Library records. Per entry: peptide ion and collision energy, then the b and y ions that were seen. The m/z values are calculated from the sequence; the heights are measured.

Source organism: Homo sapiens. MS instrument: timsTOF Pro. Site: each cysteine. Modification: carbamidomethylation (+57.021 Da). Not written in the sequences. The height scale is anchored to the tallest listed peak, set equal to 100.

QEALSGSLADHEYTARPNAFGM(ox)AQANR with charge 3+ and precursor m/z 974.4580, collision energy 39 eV
329.146 : 40 "b3",
360.199 : 35 "y3",
442.230 : 51 "b4",
529.262 : 27 "b5",
857.436 : 38 "b9",
975.455 : 100 "y17 2+",
981.457 : 32 "y9",
1125.029 : 9 "y20 2+",
1240.572 : 46 "y23 2+"

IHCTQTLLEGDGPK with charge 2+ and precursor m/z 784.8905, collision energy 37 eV
244.166 : 9 "y2",
251.150 : 100 "b2",
301.187 : 70 "y3",
411.181 : 98 "b3",
416.214 : 21 "y4",
473.235 : 62 "y5",
512.229 : 31 "b4",
602.278 : 72 "y6",
640.287 : 41 "b5",
715.362 : 57 "y7",
741.335 : 28 "b6",
828.446 : 49 "y8",
854.419 : 18 "b7",
929.494 : 47 "y9",
967.503 : 21 "b8",
1057.552 : 33 "y10",
1096.546 : 9 "b9",
1153.567 : 5 "b10",
1158.600 : 51 "y11",
1268.594 : 6 "b11",
1318.631 : 84 "y12",
1325.615 : 6 "b12",
1455.690 : 5 "y13"

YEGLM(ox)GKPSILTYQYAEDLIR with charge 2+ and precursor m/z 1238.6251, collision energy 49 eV
288.203 : 41 "y2",
401.287 : 50 "y3",
516.314 : 38 "y4",
610.254 : 46 "b5",
667.276 : 66 "b6",
795.371 : 34 "b7",
1007.516 : 100 "y8"